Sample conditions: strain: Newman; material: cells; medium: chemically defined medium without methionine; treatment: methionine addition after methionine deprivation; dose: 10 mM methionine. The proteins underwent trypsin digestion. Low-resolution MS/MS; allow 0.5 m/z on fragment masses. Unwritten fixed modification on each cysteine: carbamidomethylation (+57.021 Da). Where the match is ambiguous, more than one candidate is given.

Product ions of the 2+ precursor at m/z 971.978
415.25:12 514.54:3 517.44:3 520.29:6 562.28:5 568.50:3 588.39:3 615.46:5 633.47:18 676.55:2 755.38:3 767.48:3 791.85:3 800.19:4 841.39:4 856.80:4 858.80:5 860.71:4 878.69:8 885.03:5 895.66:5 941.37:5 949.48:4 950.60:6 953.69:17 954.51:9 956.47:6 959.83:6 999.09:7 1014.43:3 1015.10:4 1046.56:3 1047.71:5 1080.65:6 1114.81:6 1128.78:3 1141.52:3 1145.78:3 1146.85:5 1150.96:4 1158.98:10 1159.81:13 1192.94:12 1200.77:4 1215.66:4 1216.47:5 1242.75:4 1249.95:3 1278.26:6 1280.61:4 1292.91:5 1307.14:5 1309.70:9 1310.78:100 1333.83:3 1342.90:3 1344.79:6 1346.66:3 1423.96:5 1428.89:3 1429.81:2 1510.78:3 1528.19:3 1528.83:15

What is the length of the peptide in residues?
The peptide is 17 residues long.

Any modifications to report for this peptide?
Yes, the peptide carries a heavy SILAC label on K17.

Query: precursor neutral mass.
Taking the proton mass 1.00728 off the m/z and then multiplying by 2 gives 1941.941 Da.

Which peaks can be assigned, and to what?
415.25 [y3]; 514.54 [y4]; 1310.78 [y11]; 1423.96 [y12]; 520.29 [b5]; 633.47 [b6]; 1200.77 [b11]; 1528.83 [b14]; 615.46 [b6-H2O]; 1510.78 [b14-H2O]

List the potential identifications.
{"ADFDALPVEELNDVPYK[+8.0142]": "99%"}

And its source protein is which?
Peptidase M20 dimerisation domain-containing protein (NWMN_0511, A0A0H3K762), residues 79 to 95.

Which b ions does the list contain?
b5, b6, b11 and b14.

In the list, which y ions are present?
y3, y4, y11 and y12.